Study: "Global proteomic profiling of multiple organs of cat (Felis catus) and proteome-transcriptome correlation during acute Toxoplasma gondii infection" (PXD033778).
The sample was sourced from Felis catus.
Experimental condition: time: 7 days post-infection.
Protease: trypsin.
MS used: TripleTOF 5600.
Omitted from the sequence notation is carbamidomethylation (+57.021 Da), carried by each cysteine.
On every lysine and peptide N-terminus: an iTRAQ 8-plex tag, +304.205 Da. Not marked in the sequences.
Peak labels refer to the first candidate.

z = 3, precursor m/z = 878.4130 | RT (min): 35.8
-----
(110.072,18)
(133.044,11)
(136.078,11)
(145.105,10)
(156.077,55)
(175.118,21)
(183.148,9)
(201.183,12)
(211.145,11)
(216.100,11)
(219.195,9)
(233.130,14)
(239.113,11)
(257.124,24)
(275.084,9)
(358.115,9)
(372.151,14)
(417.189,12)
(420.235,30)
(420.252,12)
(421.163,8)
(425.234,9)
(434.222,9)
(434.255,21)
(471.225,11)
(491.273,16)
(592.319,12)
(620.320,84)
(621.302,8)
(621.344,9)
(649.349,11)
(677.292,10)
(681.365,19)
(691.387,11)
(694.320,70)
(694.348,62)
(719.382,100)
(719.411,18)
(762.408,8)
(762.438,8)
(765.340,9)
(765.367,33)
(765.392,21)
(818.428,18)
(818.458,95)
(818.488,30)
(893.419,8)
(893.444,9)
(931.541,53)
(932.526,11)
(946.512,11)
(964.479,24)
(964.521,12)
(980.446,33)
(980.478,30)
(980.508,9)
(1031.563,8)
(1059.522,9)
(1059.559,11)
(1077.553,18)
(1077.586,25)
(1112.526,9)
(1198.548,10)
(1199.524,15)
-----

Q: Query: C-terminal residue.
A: The residue is arginine (R).

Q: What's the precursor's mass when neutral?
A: The expression (m/z − 1.00728) × 3 evaluates to 2632.217 Da.

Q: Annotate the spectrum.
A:
133.044 → Imm-C(cam)
136.078 → Imm-Y
175.118 → y1
216.100 → internal-SQ
417.189 → y3-NH3
420.235 → b1
434.222 → y3
491.273 → b2
592.319 → a3
620.320 → b3
694.348 → y5
719.382 → b4
765.367 → y6
818.458 → b5
893.419 → y7
931.541 → b6
980.478 → y8
1198.548 → y10

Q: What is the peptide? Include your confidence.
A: DAEVVLCGGTESMSQAPYCVR
Reliability: confident, 99%

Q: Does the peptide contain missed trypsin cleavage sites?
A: No site was missed.

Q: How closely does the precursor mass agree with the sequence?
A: Expected m/z 878.4152; deviation -2.5 ppm.

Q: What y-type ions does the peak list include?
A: y1, y3, y5, y6, y7, y8 and y10.

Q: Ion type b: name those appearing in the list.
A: b1, b2, b3, b4, b5 and b6.